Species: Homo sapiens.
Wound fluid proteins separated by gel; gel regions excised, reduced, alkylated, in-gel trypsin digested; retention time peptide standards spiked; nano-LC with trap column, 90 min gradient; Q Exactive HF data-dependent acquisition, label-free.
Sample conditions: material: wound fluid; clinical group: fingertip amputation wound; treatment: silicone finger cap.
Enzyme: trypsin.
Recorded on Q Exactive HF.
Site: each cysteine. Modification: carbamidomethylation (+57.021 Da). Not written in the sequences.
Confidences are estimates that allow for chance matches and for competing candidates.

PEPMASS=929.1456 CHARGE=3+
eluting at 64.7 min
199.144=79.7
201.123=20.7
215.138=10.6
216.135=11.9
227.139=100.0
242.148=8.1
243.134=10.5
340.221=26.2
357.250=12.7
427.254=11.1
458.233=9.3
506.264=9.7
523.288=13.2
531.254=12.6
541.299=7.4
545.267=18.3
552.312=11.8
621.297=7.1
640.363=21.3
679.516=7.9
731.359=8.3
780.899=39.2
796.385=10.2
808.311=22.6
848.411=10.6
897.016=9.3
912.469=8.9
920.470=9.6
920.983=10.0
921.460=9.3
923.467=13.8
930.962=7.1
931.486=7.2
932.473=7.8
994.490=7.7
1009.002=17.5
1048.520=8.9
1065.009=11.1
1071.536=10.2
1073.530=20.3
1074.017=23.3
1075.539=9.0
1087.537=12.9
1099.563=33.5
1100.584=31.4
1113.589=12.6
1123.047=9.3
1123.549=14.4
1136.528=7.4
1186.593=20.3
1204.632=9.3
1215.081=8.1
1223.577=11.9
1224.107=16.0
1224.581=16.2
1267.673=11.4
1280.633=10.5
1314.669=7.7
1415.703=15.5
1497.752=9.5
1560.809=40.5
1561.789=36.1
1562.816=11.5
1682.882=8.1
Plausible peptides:
- [Delta:H(2)C(2)]-SLLSNVEGDNAVPMQHNNRPTQPLK - outside chance
Neutral mass: 2784.415 Da
Fragment matches:
m/z 227.139: b2
m/z 199.144: a2
m/z 1560.809: y13
m/z 780.899: y13++
m/z 340.221: b3
m/z 640.363: b6
m/z 201.123: internal LS
m/z 1073.530: y19++
m/z 1009.002: y18++
m/z 1123.549: y20++ 13C
m/z 923.467: parent-NH3+++
m/z 523.288: b5-H2O
m/z 357.250: y3
m/z 1223.577: y22++
m/z 1065.009: y19-NH3++
m/z 427.254: b4
m/z 1123.047: y20++
m/z 1204.632: y10
m/z 1215.081: b22++
m/z 541.299: b5